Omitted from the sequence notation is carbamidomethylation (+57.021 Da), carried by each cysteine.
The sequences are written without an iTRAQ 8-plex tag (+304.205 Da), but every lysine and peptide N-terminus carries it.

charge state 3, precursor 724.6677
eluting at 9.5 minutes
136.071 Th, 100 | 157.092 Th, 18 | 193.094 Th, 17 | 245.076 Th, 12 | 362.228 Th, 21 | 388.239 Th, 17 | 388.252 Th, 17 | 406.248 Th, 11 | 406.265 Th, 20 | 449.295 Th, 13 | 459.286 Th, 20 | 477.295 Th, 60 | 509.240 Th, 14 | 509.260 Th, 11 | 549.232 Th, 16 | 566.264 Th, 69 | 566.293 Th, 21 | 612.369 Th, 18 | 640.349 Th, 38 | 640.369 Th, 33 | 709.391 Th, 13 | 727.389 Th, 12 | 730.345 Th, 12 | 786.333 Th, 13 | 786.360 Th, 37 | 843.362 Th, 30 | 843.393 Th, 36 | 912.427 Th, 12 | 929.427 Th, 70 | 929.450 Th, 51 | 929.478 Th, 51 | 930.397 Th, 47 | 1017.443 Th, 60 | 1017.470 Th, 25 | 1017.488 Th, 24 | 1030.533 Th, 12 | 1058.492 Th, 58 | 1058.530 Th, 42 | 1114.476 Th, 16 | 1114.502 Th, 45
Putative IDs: {"TAYSSDEPSSGGYGGGYGR": "99%"}
Modifications: only the fixed ones
Precursor error: +4.7 ppm
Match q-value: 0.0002
Protein match: Abscisic stress-ripening protein (Ahy_A09g041660, A0A445BDG1)
Location: 93-111
Precursor neutral mass: 2170.981 Da
Order taken from the database: S5-D6, G12-Y13, G15-R19
Annotation: 509.240 -> y5, 566.264 -> y6, 786.360 -> y8, 843.362 -> y9, 930.397 -> y10, 1017.443 -> y11, 1114.502 -> y12, 406.265 -> b1, 477.295 -> b2, 640.369 -> b3, 727.389 -> b4, 929.450 -> b6, 1058.492 -> b7, 549.232 -> y6-NH3, 459.286 -> b2-H2O, 709.391 -> b4-H2O, 449.295 -> a2, 612.369 -> a3, 245.076 -> internal-DE

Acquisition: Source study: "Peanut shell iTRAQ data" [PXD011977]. Species of origin: Arachis hypogaea. Cleaved with trypsin. The mass spectrometer was TripleTOF 5600.